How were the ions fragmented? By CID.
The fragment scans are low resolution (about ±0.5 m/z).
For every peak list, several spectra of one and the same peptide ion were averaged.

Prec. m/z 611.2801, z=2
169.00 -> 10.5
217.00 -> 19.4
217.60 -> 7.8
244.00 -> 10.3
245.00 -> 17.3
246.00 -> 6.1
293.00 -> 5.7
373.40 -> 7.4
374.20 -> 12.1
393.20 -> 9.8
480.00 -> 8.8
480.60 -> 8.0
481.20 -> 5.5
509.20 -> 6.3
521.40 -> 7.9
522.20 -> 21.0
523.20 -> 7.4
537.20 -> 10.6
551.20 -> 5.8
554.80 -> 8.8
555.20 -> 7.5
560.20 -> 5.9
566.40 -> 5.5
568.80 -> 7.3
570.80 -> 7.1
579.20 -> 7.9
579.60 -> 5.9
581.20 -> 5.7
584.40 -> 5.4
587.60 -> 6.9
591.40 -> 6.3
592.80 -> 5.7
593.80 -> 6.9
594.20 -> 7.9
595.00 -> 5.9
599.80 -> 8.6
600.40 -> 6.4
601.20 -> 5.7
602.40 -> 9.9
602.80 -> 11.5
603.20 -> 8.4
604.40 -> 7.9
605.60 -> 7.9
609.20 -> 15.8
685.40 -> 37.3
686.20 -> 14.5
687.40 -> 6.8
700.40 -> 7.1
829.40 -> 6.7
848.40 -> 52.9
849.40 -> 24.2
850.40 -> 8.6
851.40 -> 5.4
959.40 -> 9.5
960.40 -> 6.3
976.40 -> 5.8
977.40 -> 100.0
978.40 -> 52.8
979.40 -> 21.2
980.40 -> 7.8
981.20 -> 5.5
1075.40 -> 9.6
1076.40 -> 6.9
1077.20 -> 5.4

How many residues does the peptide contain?
The peptide is 9 residues long.

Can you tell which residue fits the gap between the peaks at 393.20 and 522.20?
The observed gap, 129.00, agrees with the residue mass of glutamate (E), 129.04.

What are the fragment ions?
[(393.20, "y3"), (522.20, "y4"), (685.40, "y5"), (848.40, "y6"), (977.40, "y7"), (554.80, "y8++"), (245.00, "b2"), (374.20, "b3"), (537.20, "b4"), (700.40, "b5"), (829.40, "b6"), (976.40, "b7"), (1075.40, "b8"), (959.40, "y7-H2O"), (217.00, "a2"), (509.20, "a4"), (602.40, "parent-H2O++"), (523.20, "y4 13C"), (849.40, "y6 13C"), (978.40, "y7 13C"), (1076.40, "b8 13C")]

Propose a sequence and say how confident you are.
{"LMEYYEM[+15.9949]VK": "99%"}

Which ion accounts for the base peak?
The peak at m/z 977.40 is the ion y7, which here means the last 7 residues (EYYEMVK), charge 1+.

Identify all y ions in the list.
y3, y4, y5, y6, y7 and y8.